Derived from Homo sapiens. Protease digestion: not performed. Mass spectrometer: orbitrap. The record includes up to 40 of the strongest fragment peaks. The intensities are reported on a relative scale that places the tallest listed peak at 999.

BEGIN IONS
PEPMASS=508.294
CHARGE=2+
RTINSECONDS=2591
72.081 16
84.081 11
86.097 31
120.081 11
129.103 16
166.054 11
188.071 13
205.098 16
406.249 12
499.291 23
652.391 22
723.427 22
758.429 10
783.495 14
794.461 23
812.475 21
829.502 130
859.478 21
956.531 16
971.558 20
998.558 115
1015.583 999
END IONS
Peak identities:
immonium L/I: 86.097
y1: 205.098
b8++: 406.249
precursor-H2O++: 499.291
b6-NH3: 652.391
b7-NH3: 723.427
y7: 758.429
b8-NH3: 794.461
y8: 859.478
precursor: 1015.583
Leading candidate: RTALRAAAW (prob. 90%)
Elemental formula: C45H74N16O11
Calculated monoisotopic mass: 1014.5723 Da
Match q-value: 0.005